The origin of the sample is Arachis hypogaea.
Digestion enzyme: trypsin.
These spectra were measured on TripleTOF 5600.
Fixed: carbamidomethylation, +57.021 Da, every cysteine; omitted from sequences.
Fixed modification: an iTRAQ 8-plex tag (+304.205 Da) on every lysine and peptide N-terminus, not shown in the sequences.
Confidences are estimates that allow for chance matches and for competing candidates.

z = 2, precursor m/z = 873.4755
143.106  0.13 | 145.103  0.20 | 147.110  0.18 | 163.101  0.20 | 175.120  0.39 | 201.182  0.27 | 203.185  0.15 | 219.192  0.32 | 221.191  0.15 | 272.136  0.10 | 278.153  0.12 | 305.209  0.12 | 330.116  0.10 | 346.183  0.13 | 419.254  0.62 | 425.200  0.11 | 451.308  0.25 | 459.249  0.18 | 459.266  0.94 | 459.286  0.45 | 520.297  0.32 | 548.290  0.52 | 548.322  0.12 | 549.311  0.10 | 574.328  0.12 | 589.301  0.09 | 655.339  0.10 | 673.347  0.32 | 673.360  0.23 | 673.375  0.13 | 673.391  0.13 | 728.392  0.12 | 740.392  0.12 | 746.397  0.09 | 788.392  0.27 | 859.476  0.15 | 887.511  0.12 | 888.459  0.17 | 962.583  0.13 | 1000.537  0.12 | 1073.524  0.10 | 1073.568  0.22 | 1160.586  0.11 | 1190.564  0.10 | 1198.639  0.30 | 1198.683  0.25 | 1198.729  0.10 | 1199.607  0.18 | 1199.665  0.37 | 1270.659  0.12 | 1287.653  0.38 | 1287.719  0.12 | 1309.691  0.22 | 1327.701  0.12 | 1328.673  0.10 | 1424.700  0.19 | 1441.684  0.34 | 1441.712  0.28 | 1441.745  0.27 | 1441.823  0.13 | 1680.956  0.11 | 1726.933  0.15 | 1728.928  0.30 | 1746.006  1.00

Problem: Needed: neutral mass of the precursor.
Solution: The calculation (m/z − 1.00728) × 2 returns 1744.936 Da.

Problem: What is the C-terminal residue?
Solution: R (arginine).

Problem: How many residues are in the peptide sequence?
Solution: 13 residues in total.

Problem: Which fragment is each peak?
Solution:
| m/z | ion |
|---|---|
| 175.120 | y1+ +R |
| 346.183 | y3+ +GN |
| 459.266 | y4+ +L |
| 673.360 | y6+ +VD |
| 788.392 | y7+ +D |
| 1000.537 | y9+ +IV |
| 1198.639 | y11+ +PT |
| 1327.701 | y12+ +E |
| 419.254 | b1+ +N |
| 548.290 | b2+ +E |
| 746.397 | b4+ +PT |
| 859.476 | b5+ +I |
| 1073.568 | b7+ +VD |
| 1287.653 | b9+ +VD |
| 272.136 | y2-NH3+ |
| 1309.691 | y12-H2O+ |
| 655.339 | y12-H2O++ |
| 728.392 | b4-H2O+ |
| 1270.659 | b9-NH3+ |
| 520.297 | a2+ |
| 305.209 | tag ion |

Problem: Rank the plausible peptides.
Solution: NEPTIVDVDLGNR, almost certain

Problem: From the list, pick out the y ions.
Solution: y1, y3, y4, y6, y7, y9, y11 and y12.

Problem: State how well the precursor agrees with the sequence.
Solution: The calculated m/z is 873.4704, so the error is +5.8 ppm.

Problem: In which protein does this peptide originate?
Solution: 3-dehydroquinate synthase, chloroplastic (Ahy_Scaffold1g107126, A0A444WUN5), residues 75 to 87.

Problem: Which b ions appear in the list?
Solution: b1, b2, b4, b5, b7 and b9.